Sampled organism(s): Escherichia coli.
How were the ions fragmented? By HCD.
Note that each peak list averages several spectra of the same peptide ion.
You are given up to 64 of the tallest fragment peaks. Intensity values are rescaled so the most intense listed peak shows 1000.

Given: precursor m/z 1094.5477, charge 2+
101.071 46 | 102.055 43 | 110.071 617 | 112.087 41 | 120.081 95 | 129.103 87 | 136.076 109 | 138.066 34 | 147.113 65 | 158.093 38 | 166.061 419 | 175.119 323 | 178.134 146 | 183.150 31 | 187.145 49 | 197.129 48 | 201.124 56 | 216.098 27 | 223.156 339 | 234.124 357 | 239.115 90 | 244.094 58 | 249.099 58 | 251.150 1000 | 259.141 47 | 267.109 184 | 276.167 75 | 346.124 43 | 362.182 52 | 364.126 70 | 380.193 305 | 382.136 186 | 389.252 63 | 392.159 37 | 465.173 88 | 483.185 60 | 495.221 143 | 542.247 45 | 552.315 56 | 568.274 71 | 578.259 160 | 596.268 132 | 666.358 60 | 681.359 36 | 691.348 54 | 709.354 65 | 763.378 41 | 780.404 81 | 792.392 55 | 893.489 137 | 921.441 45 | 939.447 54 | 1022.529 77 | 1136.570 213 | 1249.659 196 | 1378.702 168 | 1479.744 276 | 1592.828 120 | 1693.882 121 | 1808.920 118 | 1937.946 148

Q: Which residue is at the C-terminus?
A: R, that is, arginine.

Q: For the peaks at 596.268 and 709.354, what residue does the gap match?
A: The interval measures 113.086 and matches leucine or isoleucine (L/I), residue mass 113.084.

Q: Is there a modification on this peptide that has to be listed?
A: Negative.

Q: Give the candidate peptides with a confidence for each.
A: LHEDTLTEINELNNYLTR (confidence 99%)

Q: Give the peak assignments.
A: E immonium at 102.06, H immonium at 110.07, R-NH3 immonium at 112.09, Y immonium at 136.08, y1-NH3 at 158.09, y1 at 175.12, int NE-CO at 216.10, a2 at 223.16, int HE-CO at 239.12, int NE at 244.09, int HE-H2O at 249.10, b2 at 251.15, y2-NH3 at 259.14, int HE at 267.11, y2 at 276.17, int EDT at 346.12, b3-H2O at 362.18, int HED-H2O at 364.13, b3 at 380.19, int HED at 382.14, y3 at 389.25, int NNY at 392.16, int HEDT at 483.19, b4 at 495.22, y4 at 552.32, a5 at 568.27, b5-H2O at 578.26, b5 at 596.27, y5 at 666.36, a6 at 681.36, b6-H2O at 691.35, b6 at 709.35, y6-NH3 at 763.38, y6 at 780.40, b7-H2O at 792.39, y7 at 893.49, b8-H2O at 921.44, b8 at 939.45, y8 at 1022.53, y9 at 1136.57, y10 at 1249.66, y11 at 1378.70, y12 at 1479.74, y13 at 1592.83, y14 at 1693.88, y15 at 1808.92, y16 at 1937.95

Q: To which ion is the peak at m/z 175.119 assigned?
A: Peak at m/z 175.119, assigned y1: the last residue (R), charge 1+.

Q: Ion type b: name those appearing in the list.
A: b2, b3, b4, b5, b6 and b8.

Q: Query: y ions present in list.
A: y1, y2, y3, y4, y5, y6, y7, y8, y9, y10, y11, y12, y13, y14, y15 and y16.